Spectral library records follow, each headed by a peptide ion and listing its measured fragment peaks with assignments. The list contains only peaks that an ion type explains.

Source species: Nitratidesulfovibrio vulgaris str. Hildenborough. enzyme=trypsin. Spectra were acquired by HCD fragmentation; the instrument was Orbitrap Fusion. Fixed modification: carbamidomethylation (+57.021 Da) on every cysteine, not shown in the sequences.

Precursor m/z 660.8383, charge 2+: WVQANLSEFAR
101.071 11 Q immonium
102.055 8 E immonium
120.081 26 F immonium
159.092 47 W immonium
175.120 21 y1
258.161 81 a2
609.303 47 y5
722.383 14 y6
819.402 13 y7-NH3
836.430 60 y7
907.466 69 y8
1018.507 19 y9-NH3
1035.527 100 y9
Chance of being right: 99%